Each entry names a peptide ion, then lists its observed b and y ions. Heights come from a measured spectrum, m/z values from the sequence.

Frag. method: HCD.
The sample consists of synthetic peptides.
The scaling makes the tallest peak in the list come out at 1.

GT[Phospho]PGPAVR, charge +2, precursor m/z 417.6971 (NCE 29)
> 175.119(0.16) "y1+"
> 221.642(0.14) "y4++"
> 239.043(0.06) "b2+"
> 274.187(0.03) "y2+"
> 298.679(1.00) "y6++"
> 345.224(0.05) "y3+"
> 442.277(0.47) "y4+"
> 499.299(0.99) "y5+"
> 596.352(0.73) "y6+"

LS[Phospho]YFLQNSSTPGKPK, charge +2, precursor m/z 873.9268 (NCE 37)
> 147.113(0.11) "y1+"
> 244.166(0.67) "y2+"
> 281.090(0.03) "b2+"
> 372.261(0.07) "y3+"
> 429.282(0.04) "y4+"
> 444.153(0.01) "b3+"
> 526.335(1.00) "y5+"
> 578.820(0.01) "y11++"
> 627.382(0.12) "y6+"
> 714.414(0.13) "y7+"
> 801.446(0.20) "y8+"
> 915.489(0.41) "y9+"
> 1043.548(0.31) "y10+"
> 1156.632(0.24) "y11+"
> 1303.700(0.08) "y12+"

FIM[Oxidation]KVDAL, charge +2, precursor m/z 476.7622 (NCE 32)
> 132.102(0.76) "y1+"
> 203.139(0.25) "y2+"
> 261.160(0.37) "b2+"
> 318.166(0.03) "y3+"
> 375.696(0.10) "b6++"
> 403.228(0.24) "y7++"
> 408.195(0.23) "b3+"
> 411.215(0.04) "b7++"
> 417.234(0.05) "y4+"
> 536.290(0.07) "b4+"
> 545.329(0.38) "y5+"
> 635.359(0.13) "b5+"
> 692.365(1.00) "y6+"
> 750.385(0.20) "b6+"
> 805.449(0.18) "y7+"
> 821.423(0.13) "b7+"

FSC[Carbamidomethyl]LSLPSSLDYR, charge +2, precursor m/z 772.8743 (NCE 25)
> 175.119(0.03) "y1+"
> 235.108(0.02) "b2+"
> 338.182(0.09) "y2+"
> 395.138(0.10) "b3+"
> 453.209(0.02) "y3+"
> 508.222(0.06) "b4+"
> 595.254(0.05) "b5+"
> 653.325(0.02) "y5+"
> 655.824(0.05) "y11++"
> 708.339(0.11) "b6+"
> 740.357(0.02) "y6+"
> 837.410(1.00) "y7+"
> 950.494(0.17) "y8+"
> 1037.526(0.34) "y9+"
> 1150.610(0.10) "y10+"
> 1310.641(0.02) "y11+"

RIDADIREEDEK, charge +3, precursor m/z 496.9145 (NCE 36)
> 147.113(0.20) "y1+"
> 270.192(0.04) "b2+"
> 276.155(0.23) "y2+"
> 385.219(0.23) "b3+"
> 391.182(0.02) "y3+"
> 420.738(0.04) "b7++"
> 456.257(0.07) "b4+"
> 459.730(0.27) "y7++"
> 485.259(0.03) "b8++"
> 549.781(0.11) "b9++"
> 571.283(1.00) "b5+"
> 607.294(0.69) "b10++"
> 649.268(0.01) "y5+"
> 671.815(0.07) "b11++"
> 684.367(0.03) "b6+"

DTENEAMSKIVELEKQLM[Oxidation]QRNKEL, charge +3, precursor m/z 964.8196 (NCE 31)
> 217.082(0.50) "b2+"
> 346.124(0.28) "b3+"
> 460.167(0.28) "b4+"
> 588.314(0.11) "y9++"
> 589.210(0.56) "b5+"
> 652.361(0.22) "y10++"
> 659.383(0.11) "y5+"
> 660.247(0.28) "b6+"
> 716.882(0.11) "y11++"
> 773.424(0.17) "y12++"
> 787.442(0.22) "y6+"
> 837.946(0.11) "y13++"
> 887.480(0.33) "y14++"
> 923.449(0.22) "b16++"
> 934.477(0.22) "y7+"
> 944.022(0.22) "y15++"
> 1008.070(0.22) "y16++"
> 1047.562(0.22) "y8+"
> 1051.586(0.61) "y17++"
> 1117.106(0.56) "y18++"
> 1152.624(1.00) "y19++"
> 1175.620(0.28) "y9+"
> 1217.146(0.17) "y20++"
> 1274.167(0.28) "y21++"
> 1338.688(0.17) "y22++"

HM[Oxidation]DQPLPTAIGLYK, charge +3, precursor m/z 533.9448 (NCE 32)
> 147.113(0.04) "y1+"
> 264.597(0.09) "b4++"
> 285.102(0.02) "b2+"
> 310.176(0.03) "y2+"
> 313.124(0.09) "b5++"
> 383.229(0.01) "y7++"
> 400.129(0.02) "b3+"
> 423.260(0.02) "y3+"
> 431.755(0.09) "y8++"
> 480.282(0.07) "y4+"
> 528.187(1.00) "b4+"
> 593.366(0.04) "y5+"
> 625.240(0.01) "b5+"
> 664.403(0.05) "y6+"
> 738.324(0.06) "b6+"
> 765.451(0.05) "y7+"
> 862.503(0.48) "y8+"

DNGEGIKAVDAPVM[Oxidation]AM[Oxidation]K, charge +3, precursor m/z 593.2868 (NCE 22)
> 147.113(0.03) "y1+"
> 294.148(0.01) "y2+"
> 354.675(0.85) "y6++"
> 365.185(0.04) "y3+"
> 390.193(0.21) "y7++"
> 393.193(0.03) "b8++"
> 442.727(0.06) "b9++"
> 447.707(0.07) "y8++"
> 497.241(0.04) "y9++"
> 500.241(0.21) "b10++"
> 512.221(0.08) "y4+"
> 532.759(0.02) "y10++"
> 535.759(0.13) "b11++"
> 584.286(0.05) "b12++"
> 611.289(0.11) "y5+"
> 708.342(1.00) "y6+"
> 714.342(0.10) "b7+"
> 742.856(0.01) "b15++"
> 779.379(0.17) "y7+"
> 785.379(0.27) "b8+"
> 816.374(0.01) "b16++"
> 884.447(0.12) "b9+"
> 894.406(0.45) "y8+"
> 993.474(0.04) "y9+"
> 999.474(0.15) "b10+"
> 1064.511(0.03) "y10+"
> 1070.511(0.17) "b11+"

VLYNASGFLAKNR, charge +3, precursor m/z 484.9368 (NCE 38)
> 175.119(0.22) "y1+"
> 213.160(0.28) "b2+"
> 289.162(0.18) "y2+"
> 301.193(0.08) "y5++"
> 374.727(0.08) "y6++"
> 403.238(0.12) "y7++"
> 417.257(0.28) "y3+"
> 446.754(0.23) "y8++"
> 482.272(0.18) "y9++"
> 488.294(0.74) "y4+"
> 539.294(0.14) "y10++"
> 601.378(0.58) "y5+"
> 620.825(0.05) "y11++"
> 748.446(0.25) "y6+"
> 805.468(0.72) "y7+"
> 892.500(1.00) "y8+"
> 963.537(0.65) "y9+"
> 1077.580(0.26) "y10+"